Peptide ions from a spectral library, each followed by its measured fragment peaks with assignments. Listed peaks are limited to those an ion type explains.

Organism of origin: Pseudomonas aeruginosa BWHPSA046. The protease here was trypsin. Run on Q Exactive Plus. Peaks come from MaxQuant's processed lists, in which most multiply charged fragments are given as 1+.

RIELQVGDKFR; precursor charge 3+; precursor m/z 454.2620
101.071	34	Q immonium
102.056	15	E immonium
120.081	30	F immonium
127.087	15	b2-NH3 2+
158.093	10	y1-NH3
175.119	42	y1
322.188	14	y2
399.236	36	b3
416.227	22	y7-H2O 2+
450.285	25	y3
512.319	47	b4
565.311	13	y4
622.331	100	y5
640.377	57	b5
721.406	38	y6
Estimated confidence: 99%

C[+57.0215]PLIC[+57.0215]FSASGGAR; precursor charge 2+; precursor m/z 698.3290
120.081	12	F immonium
133.043	9	a1
175.119	19	y1
371.174	54	b3
605.296	18	y7
689.321	12	precursor-H2O 2+
752.374	9	y8
912.395	100	y9
1025.479	50	y10
1138.552	14	y11
Estimated confidence: 99%

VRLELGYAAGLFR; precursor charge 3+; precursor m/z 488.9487
136.076	100	Y immonium
175.119	47	y1
322.187	13	y2
492.291	60	y4
563.328	67	y5
634.363	37	y6
668.407	64	b6
831.468	57	b7
Estimated confidence: 99%